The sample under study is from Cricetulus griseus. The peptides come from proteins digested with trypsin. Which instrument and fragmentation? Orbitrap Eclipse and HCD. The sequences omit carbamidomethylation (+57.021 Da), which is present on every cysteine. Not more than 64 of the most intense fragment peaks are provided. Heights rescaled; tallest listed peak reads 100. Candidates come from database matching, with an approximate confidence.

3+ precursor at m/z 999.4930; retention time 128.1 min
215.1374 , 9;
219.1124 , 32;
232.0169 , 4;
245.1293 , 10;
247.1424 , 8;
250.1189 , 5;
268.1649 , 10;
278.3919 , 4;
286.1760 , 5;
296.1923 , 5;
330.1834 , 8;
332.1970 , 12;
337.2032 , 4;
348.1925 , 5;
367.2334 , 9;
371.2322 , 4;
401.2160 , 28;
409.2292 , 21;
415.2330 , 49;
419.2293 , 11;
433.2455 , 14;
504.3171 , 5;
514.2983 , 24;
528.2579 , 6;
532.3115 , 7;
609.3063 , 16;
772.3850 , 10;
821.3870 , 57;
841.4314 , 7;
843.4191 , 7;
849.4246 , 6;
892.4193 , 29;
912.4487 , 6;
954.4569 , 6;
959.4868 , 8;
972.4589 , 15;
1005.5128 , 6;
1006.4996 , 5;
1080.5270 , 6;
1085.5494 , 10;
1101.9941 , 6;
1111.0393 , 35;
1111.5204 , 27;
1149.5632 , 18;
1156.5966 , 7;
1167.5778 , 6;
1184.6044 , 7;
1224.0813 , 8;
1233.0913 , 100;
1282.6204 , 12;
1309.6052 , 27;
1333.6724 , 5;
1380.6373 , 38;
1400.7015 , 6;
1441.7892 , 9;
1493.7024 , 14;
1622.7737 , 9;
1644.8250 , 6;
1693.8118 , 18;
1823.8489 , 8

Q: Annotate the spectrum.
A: 409.2292 y3, 609.3063 y5, 821.3870 y7, 892.4193 y8, 1005.5128 y9, 1149.5632 y11, 1309.6052 y12, 1380.6373 y13, 1493.7024 y14, 1622.7737 y15, 1693.8118 y16, 1111.0393 y21(2+), 1233.0913 y23(2+), 1282.6204 y24(2+), 219.1124 b2, 332.1970 b3, 433.2455 b4, 532.3115 b5, 1224.0813 y23-H2O(2+), 415.2330 b4-H2O, 514.2983 b5-H2O, 504.3171 a5, 215.1374 internal LT, 245.1293 internal PF, 268.1649 internal ALT-H2O, 286.1760 internal ALT

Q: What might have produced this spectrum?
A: FALTVPFPTSLEAEIACGSLAPDAEPHR
How sure: 99%

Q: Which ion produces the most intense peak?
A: It is y23(2+) at m/z 1233.0913: the last 23 residues (PFPTSLEAEIACGSLAPDAEPHR), charge 2+.

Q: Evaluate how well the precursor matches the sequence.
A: m/z calculated: 999.4989. Resulting error: -5.9 ppm.

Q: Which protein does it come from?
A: L antigen family member 3 (Lage3, A0A3L7H393), residues 79 to 106.

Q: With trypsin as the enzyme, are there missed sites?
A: Zero.